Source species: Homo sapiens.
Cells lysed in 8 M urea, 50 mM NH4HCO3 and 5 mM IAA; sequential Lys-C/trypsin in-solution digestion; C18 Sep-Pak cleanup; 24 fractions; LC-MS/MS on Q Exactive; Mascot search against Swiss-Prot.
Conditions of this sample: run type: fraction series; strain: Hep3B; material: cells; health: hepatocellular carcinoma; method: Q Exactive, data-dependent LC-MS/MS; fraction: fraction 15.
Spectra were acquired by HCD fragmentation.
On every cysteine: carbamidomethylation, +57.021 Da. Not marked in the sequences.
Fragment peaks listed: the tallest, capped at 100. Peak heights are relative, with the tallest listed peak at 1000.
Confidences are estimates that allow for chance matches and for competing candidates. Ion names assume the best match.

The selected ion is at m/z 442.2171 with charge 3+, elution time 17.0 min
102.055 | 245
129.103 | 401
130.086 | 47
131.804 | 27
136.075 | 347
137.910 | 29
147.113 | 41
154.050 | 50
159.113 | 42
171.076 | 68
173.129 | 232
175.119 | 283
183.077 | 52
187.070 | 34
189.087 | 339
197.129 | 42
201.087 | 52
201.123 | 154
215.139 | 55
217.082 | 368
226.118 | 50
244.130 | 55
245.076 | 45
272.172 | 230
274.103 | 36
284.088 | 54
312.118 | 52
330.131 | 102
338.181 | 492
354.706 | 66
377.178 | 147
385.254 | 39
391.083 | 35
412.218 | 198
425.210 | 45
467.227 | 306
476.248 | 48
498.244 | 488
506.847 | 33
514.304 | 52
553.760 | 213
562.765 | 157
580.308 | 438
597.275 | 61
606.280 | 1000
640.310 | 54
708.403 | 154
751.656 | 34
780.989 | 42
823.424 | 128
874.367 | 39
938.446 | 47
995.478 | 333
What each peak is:
m/z 175.119: y1 +R
m/z 338.181: y2 +Y
m/z 467.227: y3 +E
m/z 580.308: y4 +I
m/z 708.403: y5 +K
m/z 354.706: y5^2
m/z 823.424: y6 +D
m/z 412.218: y6^2
m/z 995.478: y8 +GD
m/z 498.244: y8^2
m/z 562.765: y9^2 +E
m/z 606.280: y10^2 +S
m/z 201.123: b2 +IS
m/z 553.760: y9-H2O^2
m/z 597.275: y10-H2O^2
m/z 173.129: a2
m/z 187.070: int. EG
m/z 189.087: int. SE-CO
m/z 217.082: int. SE
m/z 244.130: int. DK
m/z 274.103: int. SEG
m/z 102.055: immonium E
m/z 136.075: immonium Y
Peptide call: ISEGDDKIEYR
Confidence: 99%
Chemical formula: C56H89N15O22; Calculated monoisotopic mass: 1323.6307 Da; Precursor error: -0.9 ppm